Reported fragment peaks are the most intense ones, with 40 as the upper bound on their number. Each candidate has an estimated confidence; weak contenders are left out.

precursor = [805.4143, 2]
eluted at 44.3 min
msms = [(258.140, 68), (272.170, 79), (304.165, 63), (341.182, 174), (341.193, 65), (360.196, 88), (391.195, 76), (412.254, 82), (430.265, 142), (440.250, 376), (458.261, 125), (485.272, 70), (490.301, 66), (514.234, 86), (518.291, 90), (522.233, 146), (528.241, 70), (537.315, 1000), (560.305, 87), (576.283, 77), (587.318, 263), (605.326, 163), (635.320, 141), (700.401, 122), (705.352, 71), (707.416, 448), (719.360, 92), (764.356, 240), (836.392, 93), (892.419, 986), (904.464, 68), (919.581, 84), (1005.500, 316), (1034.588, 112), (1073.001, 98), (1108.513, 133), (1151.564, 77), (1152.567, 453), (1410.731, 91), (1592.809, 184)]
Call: SLTGVFLGAEIMTDR (confidence 99%)
PTMs: none | Elemental formula: C70H116N18O23S | Monoisotopic mass: 1608.8181 Da | Share of listed intensity explained: 53% | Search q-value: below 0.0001 | Protein match: Quinone oxidoreductase (CCNA_01640, A0A0H3C737) | Protein's organism: Caulobacter vibrioides | Measured neutral mass: 1608.814 Da
Assigned peaks: 892.419 [y8] | 1152.567 [y10] | 440.250 [b5-H2O] | 1005.500 [y9] | 587.318 [b6-H2O] | 764.356 [y6] | 341.182 [b4-H2O] | 605.326 [b6] | 522.233 [y4] | 430.265 [a5] | 635.320 [y5] | 458.261 [b5] | 700.401 [b7-H2O] | 391.195 [y3] | 705.352 [y13^2] | 304.165 [internal GVF]

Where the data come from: This sample is of Caulobacter vibrioides NA1000 origin. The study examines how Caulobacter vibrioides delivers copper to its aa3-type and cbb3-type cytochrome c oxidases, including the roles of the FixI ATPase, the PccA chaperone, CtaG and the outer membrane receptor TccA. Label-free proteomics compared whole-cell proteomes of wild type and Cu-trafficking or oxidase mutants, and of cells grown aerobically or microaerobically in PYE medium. Sample conditions: strain: NA1000; material: whole cells. The protein sample was treated with trypsin for digestion. Spectra from timsTOF Pro.